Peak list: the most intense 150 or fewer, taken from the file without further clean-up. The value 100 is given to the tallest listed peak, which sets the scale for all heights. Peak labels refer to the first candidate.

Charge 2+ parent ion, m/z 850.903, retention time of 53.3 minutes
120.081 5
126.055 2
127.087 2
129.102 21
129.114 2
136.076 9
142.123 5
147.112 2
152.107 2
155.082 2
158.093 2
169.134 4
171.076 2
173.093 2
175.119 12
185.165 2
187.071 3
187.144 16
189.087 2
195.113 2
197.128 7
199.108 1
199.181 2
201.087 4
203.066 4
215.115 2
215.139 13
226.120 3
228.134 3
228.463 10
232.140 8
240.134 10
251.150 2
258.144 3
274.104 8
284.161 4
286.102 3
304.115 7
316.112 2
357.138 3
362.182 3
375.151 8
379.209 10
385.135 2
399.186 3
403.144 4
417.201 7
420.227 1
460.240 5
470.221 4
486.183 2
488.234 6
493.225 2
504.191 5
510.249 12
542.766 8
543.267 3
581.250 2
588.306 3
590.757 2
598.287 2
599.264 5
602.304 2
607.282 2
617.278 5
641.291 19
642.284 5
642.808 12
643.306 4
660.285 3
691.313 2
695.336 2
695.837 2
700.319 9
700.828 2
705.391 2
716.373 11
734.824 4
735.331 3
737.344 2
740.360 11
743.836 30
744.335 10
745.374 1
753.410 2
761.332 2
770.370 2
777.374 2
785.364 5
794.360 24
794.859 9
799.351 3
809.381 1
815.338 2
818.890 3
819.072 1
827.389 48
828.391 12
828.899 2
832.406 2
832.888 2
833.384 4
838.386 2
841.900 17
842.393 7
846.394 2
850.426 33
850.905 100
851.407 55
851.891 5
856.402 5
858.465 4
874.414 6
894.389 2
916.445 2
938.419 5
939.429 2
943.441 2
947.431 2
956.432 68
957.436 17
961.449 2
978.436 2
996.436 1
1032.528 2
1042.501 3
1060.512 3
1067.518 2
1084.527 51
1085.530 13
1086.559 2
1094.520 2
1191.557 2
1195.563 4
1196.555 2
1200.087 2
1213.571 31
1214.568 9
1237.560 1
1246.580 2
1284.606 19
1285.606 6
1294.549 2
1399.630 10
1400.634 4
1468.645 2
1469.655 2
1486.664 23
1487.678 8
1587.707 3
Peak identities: 175.12: y1, 232.14: y2, 379.21: y3, 510.25: y4, 641.29: y5, 740.36: y6, 827.39: y7, 956.43: y8, 1084.53: y9, 542.77: y9^2+, 1213.57: y10, 607.28: y10^2+, 1284.61: y11, 642.81: y11^2+, 1399.63: y12, 700.32: y12^2+, 1486.66: y13, 743.84: y13^2+, 1587.71: y14, 794.36: y14^2+, 215.14: b2, 417.20: b4, 488.23: b5, 617.28: b6, 745.37: b7, 874.41: b8, 961.45: b9, 1060.51: b10, 1191.56: b11, 158.09: y1-NH3, 215.12: y2-NH3, 362.18: y3-NH3, 493.23: y4-NH3, 809.38: y7-H2O, 938.42: y8-H2O, 1195.56: y10-H2O, 598.29: y10-H2O^2+, 691.31: y12-H2O^2+, 1468.65: y13-H2O, 734.82: y13-H2O^2+, 197.13: b2-H2O, 284.16: b3-H2O, 399.19: b4-H2O, 470.22: b5-H2O, 599.26: b6-H2O, 856.40: b8-H2O, 943.44: b9-H2O, 1042.50: b10-H2O, 187.14: a2, 460.24: a5, 841.90: parent-H2O^2+, 850.91: parent^2+, 171.08: int TS-H2O, 173.09: int AE-CO, 187.07: int DA, 189.09: int TS, 201.09: int AE, 203.07: int SD, 240.13: int EK-H2O, 258.14: int EK, 274.10: int SDA, 286.10: int TSD-H2O, 304.12: int TSD, 316.11: int DAE, 375.15: int TSDA, 403.14: int SDAE, 120.08: F immonium, 129.11: R immonium, 543.27: y9^2+ M+1, 643.31: y11^2+ M+1, 735.33: y13-H2O^2+ M+1, 744.34: y13^2+ M+1, 794.86: y14^2+ M+1, 828.39: y7 M+1, 851.41: parent^2+ M+1, 939.43: y8-H2O M+1, 957.44: y8 M+1, 1085.53: y9 M+1, 1214.57: y10 M+1, 1285.61: y11 M+1, 1400.63: y12 M+1, 1469.66: y13-H2O M+1, 1487.68: y13 M+1
Ranked matches:
#1 LTSDAEKESVMMFGR - almost certain, 99%
Modifications: none
Bonds covered: 14 of 14
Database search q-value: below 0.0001
Species: Homo sapiens

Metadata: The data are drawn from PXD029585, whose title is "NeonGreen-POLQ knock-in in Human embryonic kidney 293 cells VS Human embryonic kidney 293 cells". The sample analysed here came from Homo sapiens. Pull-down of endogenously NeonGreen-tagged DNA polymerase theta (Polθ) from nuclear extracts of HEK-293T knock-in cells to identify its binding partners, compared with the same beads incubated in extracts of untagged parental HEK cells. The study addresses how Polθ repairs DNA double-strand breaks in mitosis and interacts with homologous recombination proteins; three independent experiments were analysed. The sample: strain: HEK-293T; material: nuclear extract; extract: mNeonGreen-Trap immunoprecipitation. Proteins were proteolysed with trypsin. Peptides were fragmented with HCD and the spectra were recorded on Orbitrap Exploris 480.